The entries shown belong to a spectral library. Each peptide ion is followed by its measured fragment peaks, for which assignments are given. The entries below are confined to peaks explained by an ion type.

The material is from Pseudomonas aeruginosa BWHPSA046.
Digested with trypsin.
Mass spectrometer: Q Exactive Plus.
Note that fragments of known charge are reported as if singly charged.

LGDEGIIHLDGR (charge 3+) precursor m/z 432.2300
232.140	364	y2+
299.160	136	y5++
347.164	114	y3+
440.752	136	y8++
460.252	116	y4+
496.267	52	y9-H2O++
597.311	477	y5+
710.395	411	y6+
880.507	98	y8+
1009.544	226	y9+
1124.570	239	y10+
1181.589	999	y11+
Chance of being right: 99%

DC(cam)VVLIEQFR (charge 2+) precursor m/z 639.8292
120.081	316	imm. F
175.119	237	y1+
276.065	628	b2+
357.124	46	b3-H2O+
375.133	358	b3+
450.244	116	y3+
474.204	96	b4+
579.292	248	y4+
692.376	517	y5+
805.456	888	y6+
904.523	999	y7+
1003.587	332	y8+
Chance of being right: 99%

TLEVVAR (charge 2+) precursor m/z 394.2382
72.082	270	imm. V
74.061	194	a1+
84.045	71	imm. E-H2O
86.097	756	imm. L/I
102.056	45	imm. E
158.093	48	y1-NH3+
175.119	159	y1+
187.144	999	a2+
215.139	223	b2+
246.157	55	y2+
328.197	35	y3-NH3+
345.225	96	y3+
444.293	259	y4+
555.322	67	y5-H2O+
573.336	898	y5+
Chance of being right: 99%